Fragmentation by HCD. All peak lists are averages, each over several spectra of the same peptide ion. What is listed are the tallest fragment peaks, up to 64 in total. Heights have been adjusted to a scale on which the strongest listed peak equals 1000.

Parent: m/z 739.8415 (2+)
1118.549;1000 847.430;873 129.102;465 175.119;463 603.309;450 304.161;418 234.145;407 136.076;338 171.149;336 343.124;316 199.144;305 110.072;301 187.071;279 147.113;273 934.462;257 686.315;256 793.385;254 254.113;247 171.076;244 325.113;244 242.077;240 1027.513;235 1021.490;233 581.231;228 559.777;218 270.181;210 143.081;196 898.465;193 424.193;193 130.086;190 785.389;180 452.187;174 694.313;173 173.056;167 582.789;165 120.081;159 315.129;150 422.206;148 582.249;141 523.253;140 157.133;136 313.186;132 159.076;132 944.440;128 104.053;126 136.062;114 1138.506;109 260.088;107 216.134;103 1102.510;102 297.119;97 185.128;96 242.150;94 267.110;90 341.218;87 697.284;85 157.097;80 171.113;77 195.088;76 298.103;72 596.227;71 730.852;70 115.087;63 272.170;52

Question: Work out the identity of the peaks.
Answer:
- imm. F, 120.081
- b2, 173.056
- y1, 175.119
- b3-H2O, 242.077
- b3, 260.088
- y2, 304.161
- b4-H2O, 343.124
- y10 2+, 559.777
- y5, 603.309
- y7, 847.430
- y8, 934.462
- y9, 1021.490
- y10, 1118.549

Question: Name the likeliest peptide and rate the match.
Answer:
1. GDSTPSSPFPTTER	0.99

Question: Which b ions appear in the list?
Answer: b2 and b3.

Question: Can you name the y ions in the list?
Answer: y1, y2, y5, y7, y8, y9 and y10.